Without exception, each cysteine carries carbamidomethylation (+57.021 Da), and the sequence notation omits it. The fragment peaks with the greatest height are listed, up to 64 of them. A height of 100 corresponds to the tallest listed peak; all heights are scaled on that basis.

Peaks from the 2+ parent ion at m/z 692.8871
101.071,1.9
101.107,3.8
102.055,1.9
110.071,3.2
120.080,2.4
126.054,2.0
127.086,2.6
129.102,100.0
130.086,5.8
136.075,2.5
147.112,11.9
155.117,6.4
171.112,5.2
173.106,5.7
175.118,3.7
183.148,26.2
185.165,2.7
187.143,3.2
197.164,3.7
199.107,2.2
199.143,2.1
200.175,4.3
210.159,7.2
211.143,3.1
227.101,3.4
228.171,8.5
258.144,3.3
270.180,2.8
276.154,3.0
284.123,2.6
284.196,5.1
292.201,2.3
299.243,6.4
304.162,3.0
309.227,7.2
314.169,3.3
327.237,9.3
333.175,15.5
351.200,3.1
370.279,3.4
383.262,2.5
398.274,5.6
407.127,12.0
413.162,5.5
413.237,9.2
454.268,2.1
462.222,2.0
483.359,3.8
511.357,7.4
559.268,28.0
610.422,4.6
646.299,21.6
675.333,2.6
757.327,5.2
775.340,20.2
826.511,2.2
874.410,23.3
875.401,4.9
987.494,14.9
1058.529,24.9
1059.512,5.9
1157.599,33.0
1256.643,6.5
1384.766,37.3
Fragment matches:
147.112 y1 +K
276.154 y2 +E
333.175 y3 +G
462.222 y4 +E
559.268 y5 +P
646.299 y6 +S
775.340 y7 +E
874.410 y8 +V
987.494 y9 +L
1058.529 y10 +A
1157.599 y11 +V
228.171 b2 +KV
327.237 b3 +V
398.274 b4 +A
511.357 b5 +L
610.422 b6 +V
129.102 y1-H2O
130.086 y1-NH3
258.144 y2-H2O
757.327 y7-H2O
210.159 b2-H2O
211.143 b2-NH3
309.227 b3-H2O
101.107 a1
200.175 a2
299.243 a3
370.279 a4
483.359 a5
1384.766 precursor
171.112 int VA
199.107 int PE-CO
199.143 int VV
227.101 int PE
270.180 int VVA
284.123 int PEG
284.196 int VAL
383.262 int VVAL
413.162 int PEGE
413.237 int ALVE
102.055 immonium E
Call: KVVALVESPEGEK
Conf.: very high
Other contenders: none
Mods: none; Elemental formula: C61H105N15O21; Intensity explained: 80%; Bond coverage: 11 of 12; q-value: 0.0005; From protein: Plasma membrane ATPase (DASC09_048750, A0AAV5QTI6); Neutral mass: 1383.760 Da; Order not fixed by the main ion series: K1-V2

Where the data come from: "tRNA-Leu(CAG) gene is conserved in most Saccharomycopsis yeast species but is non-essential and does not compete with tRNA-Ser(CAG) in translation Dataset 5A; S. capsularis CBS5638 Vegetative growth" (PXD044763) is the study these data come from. In terms of species, the sample is from Saccharomycopsis capsularis. Cells scraped from YPD agar; Preomics iST lysis, LysC/trypsin digestion, with or without iST column fractionation; C18 nanoLC (60 or 180 min gradient) on Q Exactive, data-dependent top-12 HCD. Recorded for this sample: strain: CBS5638; material: cells; time: 3 days (vegetative growth); medium: YPD agar. The protein sample was treated with trypsin for digestion. The instrument used was Q Exactive. Fragment peaks have been charge-reduced to 1+ wherever their charge could be determined.